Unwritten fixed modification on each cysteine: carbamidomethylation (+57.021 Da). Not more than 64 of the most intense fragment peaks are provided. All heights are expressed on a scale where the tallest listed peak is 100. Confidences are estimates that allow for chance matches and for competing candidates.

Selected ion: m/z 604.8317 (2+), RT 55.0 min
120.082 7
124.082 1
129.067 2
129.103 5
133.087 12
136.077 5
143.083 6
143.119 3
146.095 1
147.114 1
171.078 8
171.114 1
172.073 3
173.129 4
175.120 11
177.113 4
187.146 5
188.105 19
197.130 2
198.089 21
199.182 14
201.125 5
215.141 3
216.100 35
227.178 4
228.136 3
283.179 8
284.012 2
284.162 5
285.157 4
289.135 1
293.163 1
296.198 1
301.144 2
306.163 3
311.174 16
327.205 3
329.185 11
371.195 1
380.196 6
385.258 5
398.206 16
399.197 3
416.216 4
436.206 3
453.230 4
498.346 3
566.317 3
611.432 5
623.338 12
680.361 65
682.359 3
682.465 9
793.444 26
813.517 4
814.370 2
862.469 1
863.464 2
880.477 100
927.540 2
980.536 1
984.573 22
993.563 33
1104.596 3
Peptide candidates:
#1 NTISIGGLFMR (prob. 99%)
Molecular formula: C53H89N15O15S
Matched intensity: 71%
Backbone bonds with an ion: 9 of 10
Source protein: Glutamate receptor 3 (GRIA3, P42263)
Position in protein: 32-42
Organism: Homo sapiens
Observed mass: 1207.649 Da
Explained peaks: y8+ 880.477; y6+ 680.361; b2+ 216.100; y9+ 993.563; y7+ 793.444; b2-H2O+ 198.089; a2+ 188.105; b3-H2O+ 311.174; b4-H2O+ 398.206; y5+ 623.338; y1+ 175.120; b3+ 329.185; Imm-F 120.082; int. IS 201.125; int. TI-CO 187.146; y3+ 453.230; b4+ 416.216; int. IS-CO 173.129; int. IGG 228.136; y3-NH3+ 436.206; y4+ 566.317; int. TI 215.141; y2+ 306.163; int. IG-CO 143.119; int. TI-H2O 197.130; int. IG 171.114; y8-H2O+ 862.469; y2-NH3+ 289.135

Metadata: Material from Homo sapiens was analysed. MS/MS fragmentation: HCD.